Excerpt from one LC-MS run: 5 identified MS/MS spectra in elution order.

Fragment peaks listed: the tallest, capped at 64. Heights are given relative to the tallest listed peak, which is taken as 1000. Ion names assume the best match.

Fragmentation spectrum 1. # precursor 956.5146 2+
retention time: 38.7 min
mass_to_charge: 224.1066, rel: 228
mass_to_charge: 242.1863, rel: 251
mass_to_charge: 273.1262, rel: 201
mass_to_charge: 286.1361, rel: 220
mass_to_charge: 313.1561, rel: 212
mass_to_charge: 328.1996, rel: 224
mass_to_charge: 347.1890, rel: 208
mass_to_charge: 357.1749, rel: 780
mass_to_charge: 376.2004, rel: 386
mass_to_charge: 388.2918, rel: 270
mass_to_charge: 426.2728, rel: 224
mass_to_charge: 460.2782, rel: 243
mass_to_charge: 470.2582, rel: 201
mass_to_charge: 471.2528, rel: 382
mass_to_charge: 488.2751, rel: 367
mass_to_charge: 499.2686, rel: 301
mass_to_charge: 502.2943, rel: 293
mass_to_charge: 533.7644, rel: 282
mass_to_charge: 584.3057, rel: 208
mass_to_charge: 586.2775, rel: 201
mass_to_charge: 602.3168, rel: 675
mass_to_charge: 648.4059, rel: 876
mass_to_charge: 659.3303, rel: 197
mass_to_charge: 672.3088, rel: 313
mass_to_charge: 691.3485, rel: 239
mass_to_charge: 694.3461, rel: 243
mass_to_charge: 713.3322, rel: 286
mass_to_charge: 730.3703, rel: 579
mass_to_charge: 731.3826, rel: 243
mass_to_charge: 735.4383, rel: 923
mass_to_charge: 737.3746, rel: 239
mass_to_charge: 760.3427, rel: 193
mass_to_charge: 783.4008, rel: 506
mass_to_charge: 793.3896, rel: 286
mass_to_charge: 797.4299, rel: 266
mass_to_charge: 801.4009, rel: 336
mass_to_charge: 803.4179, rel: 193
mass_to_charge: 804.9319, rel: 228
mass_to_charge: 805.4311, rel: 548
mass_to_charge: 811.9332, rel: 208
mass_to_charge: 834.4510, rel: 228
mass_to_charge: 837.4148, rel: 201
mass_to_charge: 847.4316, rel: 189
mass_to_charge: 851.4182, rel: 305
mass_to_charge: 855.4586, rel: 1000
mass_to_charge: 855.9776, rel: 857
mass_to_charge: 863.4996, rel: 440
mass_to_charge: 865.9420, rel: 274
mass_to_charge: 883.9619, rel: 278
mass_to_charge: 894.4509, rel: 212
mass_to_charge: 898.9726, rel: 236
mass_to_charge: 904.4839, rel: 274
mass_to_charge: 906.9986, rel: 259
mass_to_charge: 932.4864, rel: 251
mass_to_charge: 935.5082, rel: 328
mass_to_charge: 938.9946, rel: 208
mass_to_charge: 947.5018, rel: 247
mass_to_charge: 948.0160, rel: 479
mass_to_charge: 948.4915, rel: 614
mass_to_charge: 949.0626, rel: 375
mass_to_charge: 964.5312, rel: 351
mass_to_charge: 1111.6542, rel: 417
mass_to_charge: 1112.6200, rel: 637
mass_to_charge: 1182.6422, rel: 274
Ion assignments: 242.1863: LK internal, 286.1361: b3-H2O+, 357.1749: b4-H2O+, 388.2918: y3+, 460.2782: a5+, 470.2582: b5-H2O+, 488.2751: b5+, 584.3057: b6-H2O+, 602.3168: b6+, 648.4059: y5+, 713.3322: b7-NH3+, 730.3703: b7+, 735.4383: y6+, 783.4008: b8-H2O+, 801.4009: b8+, 804.9319: y14++, 855.4586: y15++, 863.4996: y7+, 947.5018: parent-H2O++, 948.0160: parent-NH3++, 948.4915: b9+, 964.5312: y8+, 1182.6422: y10+
Peptide matches:
#1 TTTAINQAFTQSPYLKK, 0.99
Theoretical neutral mass: 1911.0102 Da
Error: +2.3 ppm
Bond coverage: 11 of 16
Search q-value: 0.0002
Observed mass: 1911.015 Da

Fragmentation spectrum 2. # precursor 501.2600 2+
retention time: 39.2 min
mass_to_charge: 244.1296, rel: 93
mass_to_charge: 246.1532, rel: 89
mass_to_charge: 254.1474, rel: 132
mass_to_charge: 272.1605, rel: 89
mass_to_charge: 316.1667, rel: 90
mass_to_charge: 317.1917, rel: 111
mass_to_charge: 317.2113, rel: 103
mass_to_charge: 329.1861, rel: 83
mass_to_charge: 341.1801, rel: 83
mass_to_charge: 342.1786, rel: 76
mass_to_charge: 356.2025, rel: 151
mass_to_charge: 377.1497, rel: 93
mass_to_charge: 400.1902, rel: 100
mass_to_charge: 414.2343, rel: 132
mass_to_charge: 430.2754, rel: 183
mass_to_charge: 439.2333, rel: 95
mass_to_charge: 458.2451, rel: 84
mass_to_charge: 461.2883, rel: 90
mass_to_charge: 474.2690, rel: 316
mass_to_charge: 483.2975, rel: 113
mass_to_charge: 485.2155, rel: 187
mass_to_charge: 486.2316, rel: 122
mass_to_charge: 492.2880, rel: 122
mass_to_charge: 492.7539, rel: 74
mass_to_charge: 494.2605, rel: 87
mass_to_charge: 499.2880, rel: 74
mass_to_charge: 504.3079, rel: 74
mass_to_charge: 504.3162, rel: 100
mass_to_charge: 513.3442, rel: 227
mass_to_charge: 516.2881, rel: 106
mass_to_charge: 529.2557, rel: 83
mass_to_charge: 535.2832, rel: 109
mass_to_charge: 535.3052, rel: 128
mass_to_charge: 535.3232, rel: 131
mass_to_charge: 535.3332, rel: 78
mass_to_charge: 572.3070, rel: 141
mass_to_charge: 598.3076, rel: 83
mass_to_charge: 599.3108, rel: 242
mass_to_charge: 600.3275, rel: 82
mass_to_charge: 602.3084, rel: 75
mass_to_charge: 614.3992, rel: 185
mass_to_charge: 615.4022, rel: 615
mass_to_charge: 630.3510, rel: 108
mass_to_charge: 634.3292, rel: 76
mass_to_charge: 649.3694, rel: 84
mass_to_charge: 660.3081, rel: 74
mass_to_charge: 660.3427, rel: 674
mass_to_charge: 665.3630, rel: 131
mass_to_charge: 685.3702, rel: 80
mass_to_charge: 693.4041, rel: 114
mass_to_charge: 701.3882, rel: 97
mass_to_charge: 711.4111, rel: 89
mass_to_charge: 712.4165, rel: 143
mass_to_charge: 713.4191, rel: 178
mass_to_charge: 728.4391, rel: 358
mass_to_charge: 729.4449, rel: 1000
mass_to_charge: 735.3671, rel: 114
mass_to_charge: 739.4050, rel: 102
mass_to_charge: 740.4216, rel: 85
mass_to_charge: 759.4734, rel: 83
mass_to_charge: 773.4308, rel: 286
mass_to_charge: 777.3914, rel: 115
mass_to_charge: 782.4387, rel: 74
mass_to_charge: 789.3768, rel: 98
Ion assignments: 342.1786: b3+, 474.2690: y4+, 492.7539: parent-NH3++, 660.3427: y5+, 773.4308: y6+
Peptide matches:
#1 NNIWEAVR, 0.90
Theoretical neutral mass: 1000.5090 Da
Error: -3.6 ppm
Bond coverage: 3 of 7
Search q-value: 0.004
Observed mass: 1000.505 Da
Likely co-fragmented peptide: ASINLALAAR, 2+, precursor 500.30. Ions: 272.1605: b3+, 317.1917: y3+, 430.2754: y4+, 499.2880: b5+, 614.3992: y6+, 728.4391: y7+

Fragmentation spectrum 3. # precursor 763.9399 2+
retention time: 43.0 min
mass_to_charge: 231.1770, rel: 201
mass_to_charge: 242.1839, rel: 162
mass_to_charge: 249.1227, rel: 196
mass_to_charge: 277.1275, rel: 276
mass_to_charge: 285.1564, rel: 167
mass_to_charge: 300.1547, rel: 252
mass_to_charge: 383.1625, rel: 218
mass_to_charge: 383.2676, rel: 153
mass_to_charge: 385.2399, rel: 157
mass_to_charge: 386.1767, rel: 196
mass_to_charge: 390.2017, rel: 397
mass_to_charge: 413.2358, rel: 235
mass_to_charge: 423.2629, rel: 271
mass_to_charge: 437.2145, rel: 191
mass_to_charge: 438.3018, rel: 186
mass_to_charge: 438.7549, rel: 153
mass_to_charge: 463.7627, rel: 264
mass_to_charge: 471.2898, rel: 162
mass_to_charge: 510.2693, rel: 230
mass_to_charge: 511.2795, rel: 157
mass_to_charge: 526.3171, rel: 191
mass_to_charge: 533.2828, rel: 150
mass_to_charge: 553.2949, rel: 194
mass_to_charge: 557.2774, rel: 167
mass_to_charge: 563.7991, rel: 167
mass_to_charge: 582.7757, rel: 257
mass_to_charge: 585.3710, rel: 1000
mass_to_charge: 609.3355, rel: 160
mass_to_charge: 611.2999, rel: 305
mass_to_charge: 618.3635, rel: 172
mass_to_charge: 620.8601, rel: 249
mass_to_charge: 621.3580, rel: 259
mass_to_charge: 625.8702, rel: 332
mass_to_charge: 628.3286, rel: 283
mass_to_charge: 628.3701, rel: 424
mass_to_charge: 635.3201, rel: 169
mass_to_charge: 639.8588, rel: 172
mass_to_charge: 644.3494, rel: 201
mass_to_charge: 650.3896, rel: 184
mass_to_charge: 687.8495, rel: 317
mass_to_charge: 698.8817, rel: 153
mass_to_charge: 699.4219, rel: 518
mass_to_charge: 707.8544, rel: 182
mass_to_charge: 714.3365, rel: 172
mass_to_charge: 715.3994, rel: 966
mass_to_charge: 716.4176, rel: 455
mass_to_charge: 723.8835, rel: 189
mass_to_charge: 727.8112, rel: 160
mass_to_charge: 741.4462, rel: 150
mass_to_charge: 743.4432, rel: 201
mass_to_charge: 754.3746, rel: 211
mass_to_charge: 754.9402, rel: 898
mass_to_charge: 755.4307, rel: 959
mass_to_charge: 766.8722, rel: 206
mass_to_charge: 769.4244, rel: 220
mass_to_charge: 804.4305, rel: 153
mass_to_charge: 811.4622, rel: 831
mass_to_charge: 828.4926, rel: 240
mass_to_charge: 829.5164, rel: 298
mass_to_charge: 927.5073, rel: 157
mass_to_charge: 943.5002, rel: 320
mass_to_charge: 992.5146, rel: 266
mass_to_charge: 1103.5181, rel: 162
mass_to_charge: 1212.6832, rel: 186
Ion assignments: 249.1227: a2+, 390.2017: b3+, 471.2898: y4-NH3+, 511.2795: b9-H2O++, 563.7991: b10++, 585.3710: y5+, 625.8702: y11++, 699.4219: y12++, 716.4176: b6+, 754.9402: parent-H2O++, 755.4307: parent-NH3++, 811.4622: y7+
Peptide matches:
#1 EFLVARPEPSLLR, 0.98
Theoretical neutral mass: 1525.8617 Da
Error: +2.3 ppm
Bond coverage: 6 of 12
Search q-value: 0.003
Observed mass: 1525.865 Da

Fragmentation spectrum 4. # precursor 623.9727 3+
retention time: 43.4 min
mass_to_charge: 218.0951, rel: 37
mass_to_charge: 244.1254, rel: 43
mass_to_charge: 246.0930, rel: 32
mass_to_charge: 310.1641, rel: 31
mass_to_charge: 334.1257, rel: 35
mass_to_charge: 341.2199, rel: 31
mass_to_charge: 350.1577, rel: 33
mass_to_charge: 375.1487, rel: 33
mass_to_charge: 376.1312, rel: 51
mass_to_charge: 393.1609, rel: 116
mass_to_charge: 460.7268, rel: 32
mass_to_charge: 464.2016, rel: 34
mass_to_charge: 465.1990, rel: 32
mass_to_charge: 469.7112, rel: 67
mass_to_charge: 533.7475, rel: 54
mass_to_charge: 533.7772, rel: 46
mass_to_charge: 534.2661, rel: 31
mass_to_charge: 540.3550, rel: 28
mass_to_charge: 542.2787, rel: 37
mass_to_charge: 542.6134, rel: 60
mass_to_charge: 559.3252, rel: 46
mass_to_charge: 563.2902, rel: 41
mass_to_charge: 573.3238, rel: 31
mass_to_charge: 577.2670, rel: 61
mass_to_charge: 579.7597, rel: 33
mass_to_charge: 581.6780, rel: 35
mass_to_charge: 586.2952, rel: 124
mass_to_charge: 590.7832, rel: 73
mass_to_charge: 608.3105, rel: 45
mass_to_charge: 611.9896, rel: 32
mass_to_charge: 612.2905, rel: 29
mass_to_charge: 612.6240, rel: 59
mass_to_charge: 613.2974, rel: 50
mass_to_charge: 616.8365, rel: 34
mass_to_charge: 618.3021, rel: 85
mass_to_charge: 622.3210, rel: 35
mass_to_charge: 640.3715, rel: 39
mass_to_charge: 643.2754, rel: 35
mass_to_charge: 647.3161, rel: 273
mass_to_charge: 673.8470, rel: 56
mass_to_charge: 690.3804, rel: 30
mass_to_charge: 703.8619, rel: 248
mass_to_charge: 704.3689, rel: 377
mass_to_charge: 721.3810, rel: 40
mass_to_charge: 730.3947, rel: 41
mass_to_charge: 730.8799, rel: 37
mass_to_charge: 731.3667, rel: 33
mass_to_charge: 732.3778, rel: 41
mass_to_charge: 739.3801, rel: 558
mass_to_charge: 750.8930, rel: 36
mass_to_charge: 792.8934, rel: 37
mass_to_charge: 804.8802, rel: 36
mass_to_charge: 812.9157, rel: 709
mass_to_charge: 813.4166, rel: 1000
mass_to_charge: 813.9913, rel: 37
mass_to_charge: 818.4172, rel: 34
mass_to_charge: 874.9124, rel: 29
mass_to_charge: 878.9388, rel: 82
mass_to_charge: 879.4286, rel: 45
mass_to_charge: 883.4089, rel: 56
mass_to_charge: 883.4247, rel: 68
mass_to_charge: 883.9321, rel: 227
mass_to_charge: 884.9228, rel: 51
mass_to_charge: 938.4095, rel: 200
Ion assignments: 218.0951: a2+, 246.0930: b2+, 341.2199: LLN internal, 375.1487: b3-H2O+, 376.1312: b3-NH3+, 393.1609: b3+, 464.2016: b4+, 469.7112: y8++, 533.7475: y9++, 542.2787: y14+++, 542.6134: y14+++ 13C, 590.7832: y10++, 618.3021: parent-NH3+++, 647.3161: y11++, 703.8619: y12++, 704.3689: y12++ 13C, 730.8799: y13-NH3++, 739.3801: y13++, 812.9157: y14++, 813.4166: y14++ 13C, 938.4095: y8+
Peptide matches:
#1 NMFALLNKPGYEEESK, 0.90
Theoretical neutral mass: 1868.8978 Da
Error: -0.8 ppm
Bond coverage: 7 of 15
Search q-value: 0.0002
Observed mass: 1868.896 Da

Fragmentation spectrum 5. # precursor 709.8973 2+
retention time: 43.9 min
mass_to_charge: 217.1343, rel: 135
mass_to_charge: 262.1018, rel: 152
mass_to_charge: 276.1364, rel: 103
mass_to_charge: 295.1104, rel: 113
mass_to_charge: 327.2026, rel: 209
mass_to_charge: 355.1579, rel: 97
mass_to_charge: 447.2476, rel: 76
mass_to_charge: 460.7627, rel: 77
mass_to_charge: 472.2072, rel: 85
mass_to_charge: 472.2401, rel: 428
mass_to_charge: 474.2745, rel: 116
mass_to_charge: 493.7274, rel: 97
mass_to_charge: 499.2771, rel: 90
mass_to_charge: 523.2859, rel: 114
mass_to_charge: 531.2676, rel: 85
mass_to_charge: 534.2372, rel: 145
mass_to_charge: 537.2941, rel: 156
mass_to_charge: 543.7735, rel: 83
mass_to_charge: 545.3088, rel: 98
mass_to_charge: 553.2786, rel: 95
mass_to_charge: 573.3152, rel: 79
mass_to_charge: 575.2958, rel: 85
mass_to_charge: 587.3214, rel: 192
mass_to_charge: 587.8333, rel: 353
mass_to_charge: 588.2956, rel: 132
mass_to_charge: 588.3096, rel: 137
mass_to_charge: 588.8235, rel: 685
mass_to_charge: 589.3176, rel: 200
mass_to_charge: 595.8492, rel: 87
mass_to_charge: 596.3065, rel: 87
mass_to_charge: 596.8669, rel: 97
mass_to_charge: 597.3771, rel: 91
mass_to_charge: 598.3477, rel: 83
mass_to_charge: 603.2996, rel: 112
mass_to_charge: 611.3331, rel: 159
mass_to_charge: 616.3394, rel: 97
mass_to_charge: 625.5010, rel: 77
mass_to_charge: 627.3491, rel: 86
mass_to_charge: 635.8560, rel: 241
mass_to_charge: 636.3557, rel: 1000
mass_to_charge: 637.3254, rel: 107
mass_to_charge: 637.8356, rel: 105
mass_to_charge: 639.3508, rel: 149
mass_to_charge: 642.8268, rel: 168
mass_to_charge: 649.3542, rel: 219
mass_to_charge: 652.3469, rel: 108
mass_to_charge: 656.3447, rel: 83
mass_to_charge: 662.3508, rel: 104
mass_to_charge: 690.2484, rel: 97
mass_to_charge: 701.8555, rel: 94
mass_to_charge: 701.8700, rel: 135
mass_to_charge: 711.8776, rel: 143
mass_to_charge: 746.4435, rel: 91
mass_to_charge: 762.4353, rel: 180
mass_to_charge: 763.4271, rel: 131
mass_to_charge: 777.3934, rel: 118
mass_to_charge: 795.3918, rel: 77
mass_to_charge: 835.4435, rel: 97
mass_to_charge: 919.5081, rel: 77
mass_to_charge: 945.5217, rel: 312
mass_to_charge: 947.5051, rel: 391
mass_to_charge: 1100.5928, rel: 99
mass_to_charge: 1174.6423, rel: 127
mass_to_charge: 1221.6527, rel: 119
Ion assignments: 474.2745: b4+, 537.2941: y10++, 545.3088: b5+, 656.3447: b6-H2O+, 945.5217: y9+
Peptide matches:
#1 VVFQAESDALIVK, 0.90
Theoretical neutral mass: 1417.7817 Da
Error: -1.2 ppm
Bond coverage: 3 of 12
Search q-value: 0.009
Observed mass: 1417.780 Da

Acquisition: The sample under study is from Phocaeicola dorei CL02T00C15. Sample conditions: strain: CL02T00C15; medium: SAB+ broth. Peptides were produced with trypsin as the protease. Analysis was carried out on timsTOF Pro.